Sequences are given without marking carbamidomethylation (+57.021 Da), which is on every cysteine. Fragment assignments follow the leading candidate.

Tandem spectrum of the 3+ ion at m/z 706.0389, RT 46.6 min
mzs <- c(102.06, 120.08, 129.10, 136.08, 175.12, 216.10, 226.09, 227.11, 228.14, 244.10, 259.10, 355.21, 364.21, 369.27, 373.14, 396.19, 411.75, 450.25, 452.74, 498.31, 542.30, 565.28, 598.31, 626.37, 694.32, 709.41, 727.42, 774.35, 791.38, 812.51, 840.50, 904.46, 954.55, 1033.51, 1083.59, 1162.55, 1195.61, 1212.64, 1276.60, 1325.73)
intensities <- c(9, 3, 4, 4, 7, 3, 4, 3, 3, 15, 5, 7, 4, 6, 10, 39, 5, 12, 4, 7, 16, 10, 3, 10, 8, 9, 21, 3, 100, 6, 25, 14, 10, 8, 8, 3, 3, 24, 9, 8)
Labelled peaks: 102.06 immonium E, 120.08 immonium F, 175.12 y1, 216.10 int. NE-CO, 226.09 int. NE-H2O, 227.11 int. PE, 228.14 int. IN, 244.10 int. NE, 259.10 int. EE, 355.21 b6-H2O++, 364.21 b6++, 369.27 b3, 373.14 int. NEE, 396.19 y6++, 411.75 b7-H2O++, 450.25 y3, 452.74 y7++, 498.31 b4, 542.30 b9++, 565.28 y4, 598.31 b10-NH3++, 626.37 b5, 694.32 y5, 709.41 b6-H2O, 727.42 b6, 774.35 y6-NH3, 791.38 y6, 812.51 a7, 840.50 b7, 904.46 y7, 954.55 b8, 1033.51 y8, 1083.59 b9, 1162.55 y9, 1195.61 b10-NH3, 1212.64 b10, 1276.60 y10, 1325.73 b11
Interpretation: RVIEQTINEELPEDFQR [99%]
Modifications: none | Precursor error: +16.6 ppm | From protein: Acetyl-coenzyme A carboxylase carboxyl transferase subunit beta (accD, A0AAW8REC1) | Precursor neutral mass: 2115.095 Da | Order taken from the database: R1-I3, F15-Q16

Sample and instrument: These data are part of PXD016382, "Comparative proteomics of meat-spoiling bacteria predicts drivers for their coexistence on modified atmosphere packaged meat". Sample conditions: material: bacterial cells; medium: meat simulation medium; time: exponential growth phase. Proteins were subjected to digestion with trypsin. Measured on Q Exactive HF-X (HCD).